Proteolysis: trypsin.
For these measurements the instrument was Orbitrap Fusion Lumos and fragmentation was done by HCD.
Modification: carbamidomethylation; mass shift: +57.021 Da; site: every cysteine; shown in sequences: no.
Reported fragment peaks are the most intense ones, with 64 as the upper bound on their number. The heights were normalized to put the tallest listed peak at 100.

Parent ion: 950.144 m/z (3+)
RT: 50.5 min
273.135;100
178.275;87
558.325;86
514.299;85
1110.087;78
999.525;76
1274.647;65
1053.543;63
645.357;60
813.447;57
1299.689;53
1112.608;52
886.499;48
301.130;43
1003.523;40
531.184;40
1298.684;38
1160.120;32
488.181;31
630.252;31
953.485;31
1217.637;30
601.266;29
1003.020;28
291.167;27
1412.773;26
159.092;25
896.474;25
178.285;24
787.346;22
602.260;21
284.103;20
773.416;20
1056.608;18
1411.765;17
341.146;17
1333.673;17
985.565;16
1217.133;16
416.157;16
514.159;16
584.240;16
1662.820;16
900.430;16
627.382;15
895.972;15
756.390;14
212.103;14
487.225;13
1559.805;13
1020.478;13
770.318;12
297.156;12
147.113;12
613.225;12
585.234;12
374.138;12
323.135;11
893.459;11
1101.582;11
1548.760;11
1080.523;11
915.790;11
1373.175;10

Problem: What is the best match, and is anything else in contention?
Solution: NWDDVLTVDYTRNAEAVLQSPGLSGK
Estimated confidence: confident

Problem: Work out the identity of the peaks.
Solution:
mz,ion
147.11,y(1)
159.09,imm W
273.14,a(2)
284.10,b(2)-NH3
291.17,y(3)
301.13,b(2)
416.16,b(3)
514.16,b(4)-NH3
531.18,b(4)
558.33,y(6)
602.26,a(5)
613.23,b(5)-NH3
630.25,b(5)
645.36,y(7)
756.39,y(8)-NH3
773.42,y(8)
886.50,y(9)
895.97,y(17) 2+
896.47,y(17) 2+ M+1
953.49,y(18) 2+
985.57,y(10)
1003.02,y(19) 2+
1003.52,y(19) 2+ M+1
1053.54,y(20) 2+
1056.61,y(11)
1101.58,y(21)-NH3 2+
1110.09,y(21) 2+
1217.13,y(23) 2+
1217.64,y(23) 2+ M+1
1274.65,y(24) 2+

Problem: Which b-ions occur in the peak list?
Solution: b2, b3, b4 and b5.

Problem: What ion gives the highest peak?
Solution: m/z 273.135 is a(2): the first 2 residues (NW), charge 1+, minus CO.

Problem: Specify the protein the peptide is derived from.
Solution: Protein flightless-1 homolog (FLII, Q13045, Homo sapiens), residues 837 to 862.

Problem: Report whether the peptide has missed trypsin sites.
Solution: 1 missed: after R12.